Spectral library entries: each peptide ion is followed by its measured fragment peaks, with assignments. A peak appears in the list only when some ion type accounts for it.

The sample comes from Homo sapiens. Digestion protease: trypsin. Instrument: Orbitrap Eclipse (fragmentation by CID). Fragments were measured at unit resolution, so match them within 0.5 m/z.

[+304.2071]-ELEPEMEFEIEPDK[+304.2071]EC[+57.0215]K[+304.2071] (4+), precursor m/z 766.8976
[
* 451.35 [6] <y1>
* 452.32 [2] <y1 13C>
* 581.85 [14] <b7^2+>
* 586.98 [3] <y4^2+>
* 611.35 [5] <y2>
* 612.35 [2] <y2 13C>
* 644.56 [3] <y5^2+>
* 655.50 [14] <b8^2+>
* 676.38 [14] <b3>
* 677.39 [3] <b3 13C>
* 693.02 [100] <y6^2+>
* 719.97 [21] <b9^2+>
* 740.43 [4] <y3>
* 748.58 [14] <y7-H2O^2+>
* 757.52 [13] <y7^2+>
* 776.56 [19] <b10^2+>
* 814.07 [19] <y8^2+>
* 841.05 [17] <b11^2+>
* 878.34 [8] <y9^2+>
* 902.49 [5] <b5>
* 903.54 [3] <b5 13C>
* 947.20 [6] <b13^2+>
* 952.11 [7] <y10^2+>
* 1033.52 [4] <b6>
* 1162.59 [9] <b7>
* 1163.57 [4] <b7 13C>
* 1309.59 [3] <b8>
* 1438.74 [3] <b9>
* 1680.82 [2] <b11>
]
Estimated confidence: 99%